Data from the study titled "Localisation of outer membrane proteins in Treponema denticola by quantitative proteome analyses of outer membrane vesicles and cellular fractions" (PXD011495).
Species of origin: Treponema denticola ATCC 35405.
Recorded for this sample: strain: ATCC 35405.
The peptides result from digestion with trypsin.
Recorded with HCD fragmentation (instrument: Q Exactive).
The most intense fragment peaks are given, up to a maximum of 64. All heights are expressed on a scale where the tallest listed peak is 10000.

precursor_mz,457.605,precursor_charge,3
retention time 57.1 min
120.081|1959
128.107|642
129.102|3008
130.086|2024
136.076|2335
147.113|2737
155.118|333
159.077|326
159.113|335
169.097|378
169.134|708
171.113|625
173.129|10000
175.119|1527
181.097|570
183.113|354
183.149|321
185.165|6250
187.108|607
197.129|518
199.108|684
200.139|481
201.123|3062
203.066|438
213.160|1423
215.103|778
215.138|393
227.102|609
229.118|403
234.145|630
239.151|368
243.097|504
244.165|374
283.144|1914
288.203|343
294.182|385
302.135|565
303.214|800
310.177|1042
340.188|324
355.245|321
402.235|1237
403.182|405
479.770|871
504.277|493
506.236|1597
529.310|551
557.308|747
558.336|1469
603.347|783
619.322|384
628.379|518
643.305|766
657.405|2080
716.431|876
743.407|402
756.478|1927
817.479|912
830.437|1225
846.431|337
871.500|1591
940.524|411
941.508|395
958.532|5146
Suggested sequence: LVSLSDVVRPASK
Probability correct: 99%
PTMs: none | Elemental formula: C60H107N17O19 | Calculated mass: 1369.7929 Da | Matched intensity: 42% | Backbone bonds with an ion: 9 of 12 | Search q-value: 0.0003 | Organism: Treponema denticola | Neutral mass: 1369.793 Da | Residues whose order the peaks leave open: L1-V2, S3-L4, P10-A11
Assigned peaks:
y1-18 129.102
y1-17 130.086
y1 147.113
a2 185.165
b2 213.160
y2 234.145
int. SDV 302.135
int. VVR 355.245
y4 402.235
int. SLSD 403.182
y9(2+) 479.770
y5 558.336
y6 657.405
y7 756.478
y8 871.500
y9-18 940.524
y9-17 941.508
y9 958.532